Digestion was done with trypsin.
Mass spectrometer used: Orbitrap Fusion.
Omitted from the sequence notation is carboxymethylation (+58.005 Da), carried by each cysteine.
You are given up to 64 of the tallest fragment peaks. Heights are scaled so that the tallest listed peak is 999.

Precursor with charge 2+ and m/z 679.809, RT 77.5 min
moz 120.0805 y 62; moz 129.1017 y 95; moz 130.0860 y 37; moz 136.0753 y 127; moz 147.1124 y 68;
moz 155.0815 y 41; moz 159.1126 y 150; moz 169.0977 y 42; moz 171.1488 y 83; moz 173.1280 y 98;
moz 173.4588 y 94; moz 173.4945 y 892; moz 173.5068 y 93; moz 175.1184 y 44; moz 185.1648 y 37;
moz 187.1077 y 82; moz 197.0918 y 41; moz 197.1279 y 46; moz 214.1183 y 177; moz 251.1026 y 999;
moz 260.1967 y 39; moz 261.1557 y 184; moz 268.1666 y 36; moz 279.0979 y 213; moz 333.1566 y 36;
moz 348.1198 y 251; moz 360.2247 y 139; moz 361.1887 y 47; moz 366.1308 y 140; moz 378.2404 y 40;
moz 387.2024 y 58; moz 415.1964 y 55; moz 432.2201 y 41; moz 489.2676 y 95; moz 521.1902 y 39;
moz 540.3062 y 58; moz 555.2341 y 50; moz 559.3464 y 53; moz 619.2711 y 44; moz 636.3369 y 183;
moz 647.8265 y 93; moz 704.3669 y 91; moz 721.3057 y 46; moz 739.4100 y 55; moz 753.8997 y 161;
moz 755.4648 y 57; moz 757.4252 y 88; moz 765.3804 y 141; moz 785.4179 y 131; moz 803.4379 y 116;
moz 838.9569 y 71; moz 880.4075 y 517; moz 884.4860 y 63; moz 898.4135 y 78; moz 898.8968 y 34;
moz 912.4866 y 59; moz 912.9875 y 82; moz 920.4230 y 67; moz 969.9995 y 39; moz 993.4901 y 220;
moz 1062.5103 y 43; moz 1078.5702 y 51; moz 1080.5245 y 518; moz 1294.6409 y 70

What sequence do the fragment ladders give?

From precursor m/z 679.809 and charge 2+, the neutral mass comes to 1357.603 Da.

y-ion ladder, read starting at the C-terminus, from H2O plus a proton (19.018):
y1 147.1124: +128.0946 = K
y2 261.1557: +114.0433 = N
y3 360.2247: +99.0690 = V
y4 489.2676: +129.0429 = E
y5 636.3369: +147.0693 = F
y6 765.3804: +129.0435 = E
y7 880.4075: +115.0271 = D
y8 993.4901: +113.0826 = L/I
y9 1080.5245: +87.0344 = S
The gap from the last y ion to the whole peptide (MH+) is 278.09, which corresponds to possibly D + Y, or M + M(+15.99) (order not shown)

The b series is read from the N-terminus and starts from a proton (1.007):
b2 279.0979: +278.0906 = possibly D + Y, or F + M, or M + M(+15.99) (order not shown)
b3 366.1308: +87.0329 = S

So far the sequence reads [278.0906]SLDEFEVNK, with masses in place of the unread parts. I and L are not distinguished.

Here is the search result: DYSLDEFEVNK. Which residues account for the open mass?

Gap 278.0906 -> DY (278.090)
The peptide's calculated mass is 1357.604 Da.

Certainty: secure, 99%
Peak labels:
mz,ion
147.1124,y1 +K
261.1557,y2 +N
360.2247,y3 +V
489.2676,y4 +E
636.3369,y5 +F
765.3804,y6 +E
880.4075,y7 +D
993.4901,y8 +L
1080.5245,y9 +S
279.0979,b2 +DY
366.1308,b3 +S
129.1017,y1-18
130.0860,y1-17
1062.5103,y9-18
348.1198,b3-18
251.1026,a2
214.1183,internal VN
521.1902,internal DEFE
120.0805,imm. F
136.0753,imm. Y